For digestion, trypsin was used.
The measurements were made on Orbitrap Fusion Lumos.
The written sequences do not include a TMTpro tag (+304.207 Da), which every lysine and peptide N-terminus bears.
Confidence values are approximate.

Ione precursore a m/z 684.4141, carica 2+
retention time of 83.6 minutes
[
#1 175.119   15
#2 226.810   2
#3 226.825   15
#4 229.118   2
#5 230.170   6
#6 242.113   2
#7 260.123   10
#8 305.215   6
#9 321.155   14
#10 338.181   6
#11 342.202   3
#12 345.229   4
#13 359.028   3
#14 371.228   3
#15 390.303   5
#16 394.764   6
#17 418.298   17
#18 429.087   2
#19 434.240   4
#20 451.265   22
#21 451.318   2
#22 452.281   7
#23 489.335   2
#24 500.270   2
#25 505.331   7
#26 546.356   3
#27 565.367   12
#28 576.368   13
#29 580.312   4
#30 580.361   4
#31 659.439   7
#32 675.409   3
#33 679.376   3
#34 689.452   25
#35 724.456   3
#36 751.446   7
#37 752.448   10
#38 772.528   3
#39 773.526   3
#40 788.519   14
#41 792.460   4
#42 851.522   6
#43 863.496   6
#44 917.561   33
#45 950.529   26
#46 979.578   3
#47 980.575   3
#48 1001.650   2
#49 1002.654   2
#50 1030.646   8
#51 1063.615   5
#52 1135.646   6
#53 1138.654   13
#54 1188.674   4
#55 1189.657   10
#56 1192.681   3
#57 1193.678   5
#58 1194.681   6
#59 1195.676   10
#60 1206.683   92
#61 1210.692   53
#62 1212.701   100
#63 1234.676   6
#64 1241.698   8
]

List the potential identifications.
LSALVEIYR
Conf.: firm

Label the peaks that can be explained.
ion	m/z
y1	175.119
y2	338.181
y3	451.265
y4	580.312
y5	679.376
y6	792.460
y7	863.496
y8	950.529
b1	418.298
b2	505.331
b3	576.368
b4	689.452
b5	788.519
b6	917.561
b7	1030.646
y2-NH3	321.155
y3-NH3	434.240
a1	390.303
a7	1002.654
parent-H2O++	675.409
int(LVE)	342.202
int(SALV)	371.228
intact tag	305.215

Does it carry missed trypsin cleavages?
Missed cleavages: none.

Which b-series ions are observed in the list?
b1, b2, b3, b4, b5, b6 and b7.

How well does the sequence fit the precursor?
Computed m/z 684.4145, giving -0.6 ppm error.

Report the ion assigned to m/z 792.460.
m/z 792.460: y6, the last 6 residues (LVEIYR), charge 1+.